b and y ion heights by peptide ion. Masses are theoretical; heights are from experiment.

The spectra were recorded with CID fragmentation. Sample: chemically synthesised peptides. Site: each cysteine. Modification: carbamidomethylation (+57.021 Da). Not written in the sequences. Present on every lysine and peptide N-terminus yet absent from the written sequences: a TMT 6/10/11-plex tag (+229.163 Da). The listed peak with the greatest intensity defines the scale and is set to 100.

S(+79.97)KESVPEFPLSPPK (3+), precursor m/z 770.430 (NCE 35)
285.69; 4 y3++
329.21; 3 y4++
376.28; 30 y1
377.72; 7 b2++
385.75; 1 y5++
397.17; 2 b1
434.28; 8 y6++
442.24; 6 b3++
473.33; 19 y2
485.75; 3 b4++
507.81; 7 y7++
535.29; 11 b5++
570.38; 64 y3
572.33; 4 y8++
583.81; 6 b6++
620.86; 17 y9++
648.34; 22 b7++
657.41; 36 y4
670.39; 4 y10++
713.91; 9 y11++
721.87; 100 b8++
754.43; 10 b2
778.43; 12 y12++
826.94; 15 b10++
867.55; 54 y6
870.45; 8 b11++
883.47; 3 b3
918.98; 3 b12++
957.06; 4 y13++
967.51; 2 b13++
970.50; 2 b4
1014.62; 10 y7
1069.57; 14 b5
1240.71; 19 y9
1295.66; 2 b7
1442.73; 4 b8

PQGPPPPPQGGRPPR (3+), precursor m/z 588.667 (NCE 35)
175.12; 2 y1
272.17; 1 y2
291.68; 3 y5++
320.19; 1 y6++
369.22; 12 y3
384.22; 2 y7++
432.74; 7 y8++
455.28; 13 b2
481.27; 11 y9++
512.30; 100 b3
525.33; 2 y4
529.80; 12 y10++
578.32; 14 y11++
582.35; 5 y5
609.36; 17 b4
626.85; 13 y12++
639.37; 6 y6
655.36; 14 y13++
698.39; 30 b12++
706.41; 5 b5
719.39; 4 y14++
767.43; 3 y7
795.44; 9 b14++
803.46; 23 b6
864.48; 21 y8
961.53; 16 y9
1058.59; 5 y10
1155.64; 1 y11

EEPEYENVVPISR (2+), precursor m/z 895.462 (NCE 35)
359.21; 23 b1
472.29; 31 y4
488.26; 54 b2
571.36; 11 y5
585.31; 3 b3
651.84; 2 y11++
670.42; 5 y6
714.35; 28 b4
784.47; 31 y7
877.41; 19 b5
913.51; 9 y8
1006.46; 25 b6
1076.57; 29 y9
1120.50; 18 b7
1205.62; 3 y10
1219.57; 30 b8
1302.67; 100 y11
1318.64; 46 b9
1415.69; 1 b10
1431.71; 18 y12
1528.77; 2 b11
1615.81; 6 b12

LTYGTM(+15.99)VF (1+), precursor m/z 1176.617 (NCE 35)
343.25; 3 b1
444.30; 12 b2
513.24; 1 y4
570.26; 3 y5
607.37; 24 b3
664.39; 13 b4
733.32; 3 y6
765.43; 32 b5
834.37; 10 y7
912.47; 51 b6
1011.54; 100 b7

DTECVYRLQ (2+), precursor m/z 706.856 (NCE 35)
260.16; 4 y2
345.20; 20 b1
416.26; 5 y3
446.24; 5 b2
534.76; 1 y8++
575.29; 21 b3
577.28; 100 b7++
579.32; 12 y4
633.82; 24 b8++
678.39; 8 y5
735.32; 18 b4
834.39; 41 b5
838.42; 30 y6
967.47; 10 y7
997.45; 17 b6
1068.51; 40 y8
1153.55; 2 b7
1266.64; 1 b8

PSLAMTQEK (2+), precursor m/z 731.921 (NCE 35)
376.28; 54 y1
414.26; 35 b2
505.32; 29 y2
527.34; 60 b3
598.38; 100 b4
633.38; 27 y3
734.42; 3 y4
830.46; 25 b6
865.47; 64 y5
936.50; 80 y6
958.52; 17 b7
1049.59; 21 y7
1087.57; 41 b8
1136.62; 12 y8

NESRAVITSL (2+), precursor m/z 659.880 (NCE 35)
219.13; 3 y2
320.18; 2 y3
344.21; 8 b1
380.24; 2 y7++
394.22; 7 b5++
443.75; 18 b6++
473.26; 32 b2
500.29; 25 b7++
550.82; 31 b8++
560.29; 9 b3
594.33; 23 b9++
603.37; 100 y6
716.39; 4 b4
759.47; 2 y7
787.43; 2 b5
846.50; 38 y8
886.49; 8 b6
975.55; 5 y9
999.58; 12 b7
1100.63; 4 b8

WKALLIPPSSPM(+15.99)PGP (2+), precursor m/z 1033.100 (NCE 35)
514.23; 3 y5
601.27; 1 y6
776.49; 2 b10++
785.35; 2 y8
844.54; 1 b3
882.40; 68 y9
898.53; 15 b12++
957.63; 3 b4
975.57; 5 b14++
995.49; 3 y10
1070.71; 13 b5
1183.80; 100 b6
1464.93; 1 b9
1551.97; 5 b10
1796.05; 2 b12

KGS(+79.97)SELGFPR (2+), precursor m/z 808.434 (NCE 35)
272.17; 16 y2
359.70; 2 y6++
419.24; 8 y3
476.26; 31 y4
486.71; 1 y8++
514.26; 2 b5++
570.81; 2 b6++
587.43; 31 b1
589.35; 100 y5
599.32; 4 b7++
644.45; 16 b2
672.85; 16 b8++
718.39; 22 y6
721.38; 3 b9++
811.45; 1 b3
898.48; 2 b4
972.42; 2 y8
1027.52; 27 b5
1029.44; 12 y9
1140.61; 20 b6
1197.63; 11 b7
1344.70; 25 b8
1441.75; 3 b9

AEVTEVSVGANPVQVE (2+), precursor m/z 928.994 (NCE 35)
375.19; 6 y3
529.32; 3 b3
571.31; 39 y5
630.37; 3 b4
685.35; 45 y6
756.39; 3 y7
759.41; 16 b5
813.41; 100 y8
858.48; 74 b6
912.48; 19 y9
945.51; 19 b7
999.51; 48 y10
1044.58; 94 b8
1098.58; 6 y11
1101.60; 6 b9
1172.64; 58 b10
1286.68; 64 b11
1482.80; 13 b13

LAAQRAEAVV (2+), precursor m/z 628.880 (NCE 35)
217.15; 1 y2
343.25; 12 b1
385.25; 10 b5++
386.72; 3 y7++
414.29; 9 b2
420.77; 4 b6++
485.33; 60 b3
520.81; 40 b8++
570.34; 100 b9++
613.39; 10 b4
644.37; 2 y6
769.49; 2 b5
772.43; 3 y7
843.47; 12 y8
914.51; 30 y9
969.57; 3 b7
1040.60; 6 b8
1139.67; 2 b9

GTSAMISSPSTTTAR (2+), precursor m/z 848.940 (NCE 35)
287.19; 6 b1
347.20; 2 y3
388.24; 14 b2
448.25; 5 y4
475.27; 25 b3
546.31; 53 b4
549.30; 4 y5
636.33; 4 y6
677.35; 100 b5
733.38; 48 y7
790.43; 80 b6
820.42; 40 y8
877.47; 47 b7
907.45; 98 y9
964.50; 54 b8
1020.53; 60 y10
1148.58; 11 b10
1151.57; 47 y11
1222.61; 25 y12
1249.63; 6 b11
1309.64; 25 y13
1350.68; 6 b12
1410.69; 11 y14
1451.72; 5 b13
1522.76; 10 b14

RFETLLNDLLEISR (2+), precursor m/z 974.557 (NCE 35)
375.24; 9 y3
386.27; 6 b1
504.28; 3 y4
533.34; 3 b2
552.32; 2 b7++
609.84; 27 b8++
617.36; 5 y5
643.87; 2 y11++
662.38; 14 b3
666.38; 15 b9++
722.92; 12 b10++
730.45; 100 y6
763.43; 2 b4
787.44; 32 b11++
843.99; 7 b12++
845.47; 7 y7
876.51; 5 b5
887.50; 13 b13++
959.52; 5 y8
989.60; 4 b6
1072.60; 8 y9
1103.64; 7 b7
1185.68; 7 y10
1218.67; 92 b8
1286.73; 26 y11
1331.75; 5 b9
1415.77; 5 y12
1444.84; 5 b10
1562.84; 16 y13
1573.88; 14 b11
1686.96; 2 b12
1773.99; 7 b13